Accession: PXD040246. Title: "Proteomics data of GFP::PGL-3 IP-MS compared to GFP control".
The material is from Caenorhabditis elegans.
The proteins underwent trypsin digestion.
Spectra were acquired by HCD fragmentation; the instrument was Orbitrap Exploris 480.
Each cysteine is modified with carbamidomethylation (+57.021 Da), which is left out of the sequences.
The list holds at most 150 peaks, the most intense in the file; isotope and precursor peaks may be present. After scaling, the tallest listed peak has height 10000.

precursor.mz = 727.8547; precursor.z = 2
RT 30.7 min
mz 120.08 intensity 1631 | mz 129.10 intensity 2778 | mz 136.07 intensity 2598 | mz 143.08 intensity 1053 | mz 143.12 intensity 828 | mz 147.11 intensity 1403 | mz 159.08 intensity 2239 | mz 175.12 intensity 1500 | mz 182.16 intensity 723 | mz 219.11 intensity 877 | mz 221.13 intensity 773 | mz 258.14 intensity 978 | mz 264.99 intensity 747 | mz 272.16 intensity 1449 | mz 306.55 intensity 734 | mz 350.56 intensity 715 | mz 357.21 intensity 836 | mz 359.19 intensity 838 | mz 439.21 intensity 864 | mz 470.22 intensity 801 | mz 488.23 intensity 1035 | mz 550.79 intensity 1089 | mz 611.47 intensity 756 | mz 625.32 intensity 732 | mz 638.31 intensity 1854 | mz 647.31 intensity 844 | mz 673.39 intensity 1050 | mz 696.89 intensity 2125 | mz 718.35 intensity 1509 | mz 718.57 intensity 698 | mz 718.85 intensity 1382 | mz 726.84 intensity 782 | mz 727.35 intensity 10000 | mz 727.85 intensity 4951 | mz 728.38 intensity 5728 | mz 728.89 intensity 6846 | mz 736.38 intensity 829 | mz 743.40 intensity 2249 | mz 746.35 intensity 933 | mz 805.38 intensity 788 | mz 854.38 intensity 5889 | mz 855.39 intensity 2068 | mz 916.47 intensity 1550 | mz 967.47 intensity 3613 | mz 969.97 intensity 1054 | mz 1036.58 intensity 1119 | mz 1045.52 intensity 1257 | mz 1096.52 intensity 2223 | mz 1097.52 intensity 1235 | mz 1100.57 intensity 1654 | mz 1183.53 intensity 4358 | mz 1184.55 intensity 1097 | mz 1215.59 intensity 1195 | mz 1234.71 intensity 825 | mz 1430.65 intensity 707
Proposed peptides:
1) TGLSEISEAQYEK (high)
Modifications: none
Chemical formula: C62H99N15O25
Mass error: +0.8 ppm
Bonds covered: 8 of 12
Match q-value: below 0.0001
Protein: CCDC93 N-terminal domain-containing protein (C31E10.6, Q93314)
Residues: 239-251
Species: Caenorhabditis elegans
Order not shown by the fragments: T1-G2, S7-E8, A9-Q10, Y11-E12
Labelled peaks: 129.10 (y1-H2O), 136.07 (Y immonium), 147.11 (y1), 159.08 (b2), 258.14 (y2-H2O), 272.16 (b3), 359.19 (b4), 439.21 (y3), 470.22 (b5-H2O), 488.23 (b5), 638.31 (y5), 727.85 (p++), 854.38 (y7), 855.39 (y7 M+1), 967.47 (y8), 1096.52 (y9), 1097.52 (y9 M+1), 1183.53 (y10)